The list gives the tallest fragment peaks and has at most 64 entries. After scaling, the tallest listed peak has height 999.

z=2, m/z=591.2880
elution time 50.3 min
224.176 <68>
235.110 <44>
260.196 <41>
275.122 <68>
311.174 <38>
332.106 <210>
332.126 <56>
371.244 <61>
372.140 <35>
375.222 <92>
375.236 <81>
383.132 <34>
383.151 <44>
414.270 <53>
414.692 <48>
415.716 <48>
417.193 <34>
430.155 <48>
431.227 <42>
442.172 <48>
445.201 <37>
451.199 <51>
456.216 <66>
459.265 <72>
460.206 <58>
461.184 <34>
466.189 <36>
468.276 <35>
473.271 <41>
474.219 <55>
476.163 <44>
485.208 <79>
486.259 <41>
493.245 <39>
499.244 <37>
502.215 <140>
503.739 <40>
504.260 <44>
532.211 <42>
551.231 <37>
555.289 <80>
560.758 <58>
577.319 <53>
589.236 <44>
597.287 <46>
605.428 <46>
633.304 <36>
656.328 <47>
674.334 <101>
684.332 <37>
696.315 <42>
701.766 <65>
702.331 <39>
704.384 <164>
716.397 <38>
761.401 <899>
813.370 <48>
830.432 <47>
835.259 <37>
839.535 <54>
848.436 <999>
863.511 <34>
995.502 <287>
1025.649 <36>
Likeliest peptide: ADFSGISEDLK
Probability: 99%
Modifications: none
Monoisotopic mass: 1180.5612 Da
Precursor mass error: +0.2 ppm
Measured neutral mass: 1180.561 Da
Residues the ladder does not order: A1-D2, I6-S7, L10-K11
Peak assignments:
224.176 <68> ?
235.110 <44> ?
260.196 <41> y2
275.122 <68> ?
311.174 <38> ?
332.106 <210> internal SED
332.126 <56> ?
371.244 <61> ?
372.140 <35> ?
375.222 <92> y3
375.236 <81> ?
383.132 <34> ?
383.151 <44> ?
414.270 <53> ?
414.692 <48> ?
415.716 <48> y8-H2O 2+
417.193 <34> ?
430.155 <48> ?
431.227 <42> ?
442.172 <48> ?
445.201 <37> ?
451.199 <51> ?
456.216 <66> ?
459.265 <72> ?
460.206 <58> ?
461.184 <34> ?
466.189 <36> ?
468.276 <35> ?
473.271 <41> ?
474.219 <55> ?
476.163 <44> ?
485.208 <79> ?
486.259 <41> y4-H2O
493.245 <39> ?
499.244 <37> ?
502.215 <140> ?
503.739 <40> ?
504.260 <44> y4
532.211 <42> ?
551.231 <37> ?
555.289 <80> ?
560.758 <58> ?
577.319 <53> ?
589.236 <44> ?
597.287 <46> ?
605.428 <46> ?
633.304 <36> ?
656.328 <47> ?
674.334 <101> ?
684.332 <37> ?
696.315 <42> ?
701.766 <65> ?
702.331 <39> ?
704.384 <164> y6
716.397 <38> ?
761.401 <899> y7
813.370 <48> ?
830.432 <47> ?
835.259 <37> ?
839.535 <54> ?
848.436 <999> y8
863.511 <34> ?
995.502 <287> y9
1025.649 <36> ?

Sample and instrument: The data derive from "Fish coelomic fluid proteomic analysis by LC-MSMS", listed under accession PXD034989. Enzyme: trypsin. Measurements were performed with timsTOF Pro as the instrument.